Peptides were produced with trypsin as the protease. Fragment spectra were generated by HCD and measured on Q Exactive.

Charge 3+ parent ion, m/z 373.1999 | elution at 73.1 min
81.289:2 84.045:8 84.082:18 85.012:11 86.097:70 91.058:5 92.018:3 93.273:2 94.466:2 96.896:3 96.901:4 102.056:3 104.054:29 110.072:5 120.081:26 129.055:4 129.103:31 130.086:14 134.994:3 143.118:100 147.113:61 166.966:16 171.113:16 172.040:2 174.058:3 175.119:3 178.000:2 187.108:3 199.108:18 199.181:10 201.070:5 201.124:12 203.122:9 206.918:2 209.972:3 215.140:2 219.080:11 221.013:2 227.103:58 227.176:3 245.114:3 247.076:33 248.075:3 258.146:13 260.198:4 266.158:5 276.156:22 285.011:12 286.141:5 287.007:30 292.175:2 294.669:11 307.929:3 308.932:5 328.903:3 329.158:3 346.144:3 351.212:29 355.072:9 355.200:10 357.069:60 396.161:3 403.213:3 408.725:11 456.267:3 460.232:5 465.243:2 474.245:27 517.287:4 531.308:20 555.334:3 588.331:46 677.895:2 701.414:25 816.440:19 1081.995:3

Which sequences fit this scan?
AVMDLGPMRK
Probability correct: 99%

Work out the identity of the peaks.
143.118: a2+
86.097: L/I immonium
147.113: y1+
588.331: y5+
247.076: internal-MD
129.103: y1-H2O+
351.212: y6++
104.054: M immonium
474.245: y8++
701.414: y6+
531.308: y4+
816.440: y7+
84.082: K-NH3 immonium
171.113: b2+
130.086: y1-NH3+
294.669: y5++
408.725: y7++
219.080: internal-MD-CO
286.141: internal-DLG
266.158: y4++
346.144: internal-VMD
465.243: y8-H2O++

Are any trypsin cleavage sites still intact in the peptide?
1 missed, following R9.

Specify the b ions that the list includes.
b2.